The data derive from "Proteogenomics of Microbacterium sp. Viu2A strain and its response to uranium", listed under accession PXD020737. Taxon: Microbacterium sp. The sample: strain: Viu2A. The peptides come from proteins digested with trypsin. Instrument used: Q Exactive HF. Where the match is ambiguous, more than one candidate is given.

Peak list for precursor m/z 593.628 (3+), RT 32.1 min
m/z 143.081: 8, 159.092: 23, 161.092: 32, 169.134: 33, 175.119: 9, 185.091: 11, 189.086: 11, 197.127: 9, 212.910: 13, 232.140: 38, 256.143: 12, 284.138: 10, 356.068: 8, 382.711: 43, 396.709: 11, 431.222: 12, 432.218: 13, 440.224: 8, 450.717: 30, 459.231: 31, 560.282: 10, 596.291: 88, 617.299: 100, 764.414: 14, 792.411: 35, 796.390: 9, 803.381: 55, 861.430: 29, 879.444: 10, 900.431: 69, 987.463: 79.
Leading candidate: TSGGRHPVSPWGQAEGR 0.99
Modifications: none | Chemical formula: C75H115N27O24 | Calculated monoisotopic mass: 1777.8608 Da | Bond coverage: 11 of 16 | Measured neutral mass: 1777.862 Da
Assignments: 175.119 y1, 232.140 y2, 432.218 y4, 560.282 y5, 617.299 y6, 803.381 y7, 900.431 y8, 450.717 y8²⁺, 987.463 y9, 189.086 b2, 459.231 b5, 596.291 b6, 792.411 b8, 396.709 b8²⁺, 879.444 b9, 440.224 b9²⁺, 861.430 b9-H2O, 431.222 b9-H2O²⁺, 161.092 a2, 764.414 a8, 169.134 internal PV-CO, 185.091 internal SP, 197.127 internal PV, 256.143 internal PW-CO, 284.138 internal PW, 159.092 imm(W)